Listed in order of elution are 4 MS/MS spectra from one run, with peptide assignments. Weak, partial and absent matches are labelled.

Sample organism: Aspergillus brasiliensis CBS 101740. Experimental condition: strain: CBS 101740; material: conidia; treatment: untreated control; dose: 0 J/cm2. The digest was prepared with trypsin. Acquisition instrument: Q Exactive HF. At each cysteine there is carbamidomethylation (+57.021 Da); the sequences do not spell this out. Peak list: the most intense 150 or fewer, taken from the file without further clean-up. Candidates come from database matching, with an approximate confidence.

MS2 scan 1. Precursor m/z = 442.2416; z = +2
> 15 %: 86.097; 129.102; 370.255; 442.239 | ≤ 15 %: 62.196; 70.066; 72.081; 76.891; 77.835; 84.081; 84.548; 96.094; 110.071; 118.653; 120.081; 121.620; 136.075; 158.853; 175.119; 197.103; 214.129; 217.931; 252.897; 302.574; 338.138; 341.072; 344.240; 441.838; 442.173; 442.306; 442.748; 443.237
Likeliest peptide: unidentified

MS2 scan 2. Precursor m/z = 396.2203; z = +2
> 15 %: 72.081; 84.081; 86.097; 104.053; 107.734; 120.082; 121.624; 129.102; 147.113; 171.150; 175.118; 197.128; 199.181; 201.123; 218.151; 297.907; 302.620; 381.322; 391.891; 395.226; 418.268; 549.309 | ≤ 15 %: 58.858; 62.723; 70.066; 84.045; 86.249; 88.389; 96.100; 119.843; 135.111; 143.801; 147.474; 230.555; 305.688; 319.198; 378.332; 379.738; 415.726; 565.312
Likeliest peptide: EIMVTAK
Confidence in the match: very likely
Runners-up: none found
Precursor error: +0.2 ppm
Assignments: 72.081 [imm. V], 84.045 [imm. E-18], 84.081 [imm. K-17], 86.097 [imm. L/I], 104.053 [imm. M], 129.102 [y1-18], 147.113 [y1], 201.123 [y2-17], 218.151 [y2], 319.198 [y3], 418.268 [y4], 549.309 [y5]

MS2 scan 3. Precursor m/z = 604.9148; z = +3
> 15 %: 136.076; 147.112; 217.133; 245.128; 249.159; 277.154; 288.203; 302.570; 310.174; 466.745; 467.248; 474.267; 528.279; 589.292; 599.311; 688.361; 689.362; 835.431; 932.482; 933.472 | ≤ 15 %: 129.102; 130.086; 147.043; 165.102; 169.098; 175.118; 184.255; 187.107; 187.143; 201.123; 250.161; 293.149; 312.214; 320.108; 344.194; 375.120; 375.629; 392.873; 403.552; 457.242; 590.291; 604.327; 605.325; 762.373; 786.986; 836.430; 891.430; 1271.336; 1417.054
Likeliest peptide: unidentified
Some peaks fit a peptide that may have been co-isolated: LYPFVDGEIR [z=2] - 175.118 [y1], 277.154 [b2], 288.203 [y2], 474.267 [y4], 589.292 [y5], 688.361 [y6], 835.431 [y7], 932.482 [y8]

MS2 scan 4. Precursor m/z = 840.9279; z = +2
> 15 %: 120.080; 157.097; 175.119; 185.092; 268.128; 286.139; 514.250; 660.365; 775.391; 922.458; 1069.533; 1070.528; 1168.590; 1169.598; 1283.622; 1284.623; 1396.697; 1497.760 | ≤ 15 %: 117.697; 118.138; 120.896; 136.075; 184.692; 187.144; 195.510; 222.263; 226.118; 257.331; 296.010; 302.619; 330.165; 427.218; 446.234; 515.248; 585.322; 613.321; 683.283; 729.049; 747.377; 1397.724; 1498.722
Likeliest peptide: no confident match
Some peaks fit a peptide that may have been co-isolated: SPTLDVFFDTIAAER [z=2] - 175.119 [y1], 185.092 [b2], 286.139 [b3], 446.234 [y4], 514.250 [b5], 613.321 [b6], 660.365 [y6], 775.391 [y7], 922.458 [y8], 1069.533 [y9], 1283.622 [y11], 1497.760 [y13]